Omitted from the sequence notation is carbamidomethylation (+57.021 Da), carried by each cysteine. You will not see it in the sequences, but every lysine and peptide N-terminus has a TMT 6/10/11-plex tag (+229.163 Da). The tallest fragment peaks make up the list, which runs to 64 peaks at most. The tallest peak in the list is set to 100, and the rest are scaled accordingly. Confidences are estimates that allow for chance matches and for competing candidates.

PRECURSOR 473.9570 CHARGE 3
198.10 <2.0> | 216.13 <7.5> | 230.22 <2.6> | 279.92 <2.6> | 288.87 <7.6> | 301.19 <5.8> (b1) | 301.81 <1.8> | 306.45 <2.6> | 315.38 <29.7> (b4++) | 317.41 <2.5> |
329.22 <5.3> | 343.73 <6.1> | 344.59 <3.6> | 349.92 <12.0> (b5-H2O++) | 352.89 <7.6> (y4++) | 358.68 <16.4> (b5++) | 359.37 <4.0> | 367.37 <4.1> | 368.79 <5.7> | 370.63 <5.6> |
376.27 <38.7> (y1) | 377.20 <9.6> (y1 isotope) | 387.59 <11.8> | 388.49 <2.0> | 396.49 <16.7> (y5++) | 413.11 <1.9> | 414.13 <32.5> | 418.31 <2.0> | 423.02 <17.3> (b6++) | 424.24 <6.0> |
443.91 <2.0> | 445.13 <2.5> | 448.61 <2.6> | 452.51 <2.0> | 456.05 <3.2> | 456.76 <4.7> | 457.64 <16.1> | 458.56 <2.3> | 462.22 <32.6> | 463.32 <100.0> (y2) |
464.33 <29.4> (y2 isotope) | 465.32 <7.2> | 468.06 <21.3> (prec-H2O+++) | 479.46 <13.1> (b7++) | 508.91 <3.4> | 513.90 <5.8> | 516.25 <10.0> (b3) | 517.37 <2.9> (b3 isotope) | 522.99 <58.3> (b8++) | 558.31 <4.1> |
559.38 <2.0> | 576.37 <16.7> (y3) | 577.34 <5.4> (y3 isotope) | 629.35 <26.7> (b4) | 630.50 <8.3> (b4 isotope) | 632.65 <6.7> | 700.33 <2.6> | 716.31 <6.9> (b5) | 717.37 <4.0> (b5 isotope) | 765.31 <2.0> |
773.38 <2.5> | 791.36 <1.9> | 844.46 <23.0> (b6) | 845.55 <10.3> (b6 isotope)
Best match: ANTLSQLSK
Estimated confidence: 99%
Bonds covered: 7 of 8
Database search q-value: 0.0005
Source protein: Ras GTPase-activating-like protein IQGAP2 (IQGAP2, Q13576)
Position in protein: 1267-1275
Protein's organism: Homo sapiens
Precursor neutral mass: 1418.849 Da
Order not fixed by the main ion series: N2-T3

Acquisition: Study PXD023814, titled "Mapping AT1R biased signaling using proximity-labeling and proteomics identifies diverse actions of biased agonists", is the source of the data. The sample under study is from Homo sapiens. The study maps proteins near the angiotensin II type 1 receptor (AT1R) after stimulation with six ligands of different bias (full agonist, partial agonist, G protein-biased and beta-arrestin-biased agonists) at 90 s, 10 min and 60 min, using APEX peroxidase proximity labeling in receptor-overexpressing cells. Biotinylated proteins were enriched and quantified by multiplexed TMT proteomics, with four independent experiments per time point. Conditions of this sample: material: cells (streptavidin-enriched proximity-labeled proteins); genotype: doxycycline-inducible AT1R-APEX overexpression; extract: biotin-streptavidin enrichment; method: TMT multiplexed labeling, Orbitrap. The proteins had been digested by trypsin. Precursor fragmentation: CID. Fragment tolerance: 0.5 m/z.